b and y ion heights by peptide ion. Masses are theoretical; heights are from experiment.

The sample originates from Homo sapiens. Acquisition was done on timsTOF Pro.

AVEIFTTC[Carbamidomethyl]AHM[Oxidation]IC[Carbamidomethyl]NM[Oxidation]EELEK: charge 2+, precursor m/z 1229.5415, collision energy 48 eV
300.155 461 "b3",
389.239 907 "y3",
413.239 645 "b4",
518.282 415 "y4",
560.308 369 "b5",
647.325 569 "y5",
794.360 999 "y6",
908.403 154 "y7",
993.471 630 "b9",
1130.530 353 "b10",
1390.649 323 "b12"

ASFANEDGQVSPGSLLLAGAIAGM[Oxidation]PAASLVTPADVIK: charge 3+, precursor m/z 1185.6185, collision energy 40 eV
377.182 844 "b4",
620.267 103 "b6",
641.374 330 "y13^2",
642.382 999 "y6",
735.294 515 "b7",
743.403 474 "y15^2",
743.430 690 "y7",
778.921 288 "y16^2",
835.463 494 "y17^2",
842.498 783 "y8",
920.374 453 "b9",
991.553 371 "y21^2",
1019.443 381 "b10",
1042.614 515 "y10",
1106.475 464 "b11",
1113.651 515 "y11",
1176.664 453 "y25^2",
1225.190 670 "y26^2",
1260.549 474 "b13",
1281.741 257 "y13",
1428.777 319 "y14",
1485.798 515 "y15",
1573.749 216 "b16"

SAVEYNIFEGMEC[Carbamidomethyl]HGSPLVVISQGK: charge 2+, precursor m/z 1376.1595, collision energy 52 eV
387.187 504 "b4",
532.309 543 "y5",
550.251 475 "b5",
631.377 427 "y6",
664.294 437 "b6",
1110.510 999 "b10"

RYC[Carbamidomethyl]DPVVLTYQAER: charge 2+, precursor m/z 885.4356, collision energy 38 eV
375.199 242 "y3",
595.229 999 "b4",
767.368 113 "y6",
791.350 62 "b6",
880.452 309 "y7",
890.419 232 "b7",
979.521 57 "y8",
1175.642 118 "y10"